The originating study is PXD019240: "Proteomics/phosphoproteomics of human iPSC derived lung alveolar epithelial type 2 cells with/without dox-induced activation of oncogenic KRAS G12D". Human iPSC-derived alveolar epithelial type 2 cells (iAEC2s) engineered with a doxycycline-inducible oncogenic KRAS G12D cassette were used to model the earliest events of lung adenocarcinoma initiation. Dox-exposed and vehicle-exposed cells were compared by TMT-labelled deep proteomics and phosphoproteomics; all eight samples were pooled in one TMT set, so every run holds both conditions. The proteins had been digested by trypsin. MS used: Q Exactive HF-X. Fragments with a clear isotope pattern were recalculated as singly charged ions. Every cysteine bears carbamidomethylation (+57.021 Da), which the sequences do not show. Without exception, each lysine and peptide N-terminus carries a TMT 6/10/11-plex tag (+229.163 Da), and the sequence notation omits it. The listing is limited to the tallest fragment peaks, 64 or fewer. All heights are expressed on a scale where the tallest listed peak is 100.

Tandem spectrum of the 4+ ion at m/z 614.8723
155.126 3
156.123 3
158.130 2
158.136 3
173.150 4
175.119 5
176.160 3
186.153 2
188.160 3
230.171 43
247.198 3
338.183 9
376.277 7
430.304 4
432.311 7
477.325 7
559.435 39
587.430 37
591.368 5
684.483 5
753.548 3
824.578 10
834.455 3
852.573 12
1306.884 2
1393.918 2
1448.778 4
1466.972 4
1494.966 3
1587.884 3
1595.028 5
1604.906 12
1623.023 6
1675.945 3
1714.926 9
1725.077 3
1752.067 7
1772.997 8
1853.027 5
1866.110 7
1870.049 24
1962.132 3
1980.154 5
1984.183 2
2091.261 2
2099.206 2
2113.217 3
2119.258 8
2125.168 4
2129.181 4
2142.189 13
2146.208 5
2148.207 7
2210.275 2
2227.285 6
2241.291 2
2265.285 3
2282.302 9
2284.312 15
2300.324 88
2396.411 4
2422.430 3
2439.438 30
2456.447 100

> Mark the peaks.
230.171	intact tag
559.435	a1
587.430	b1
1870.049	y13
1604.906	y10
852.573	b4
824.578	a4
1772.997	y12
376.277	y1
477.325	y2
1866.110	b11
1752.067	b10
1623.023	b9
1853.027	y13-17
1980.154	b12
684.483	b2
1595.028	a9
591.368	y3
1466.972	a8
1494.966	b8
834.455	y5
1962.132	b12-18
1675.945	y11
753.548	a3
1587.884	y10-17
1393.918	b7
1306.884	b6

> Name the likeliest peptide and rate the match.
KPPAPKSTQENNTK (prob. 99%)

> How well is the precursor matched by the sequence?
The theoretical m/z is 614.8715, which gives an error of +1.3 ppm.

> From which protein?
Nucleolysin TIAR (TIAL1, Q01085), residues 176 to 189.

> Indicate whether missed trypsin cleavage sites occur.
1 in total, after K6.

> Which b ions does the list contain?
b1, b2, b4, b6, b7, b8, b9, b10, b11 and b12.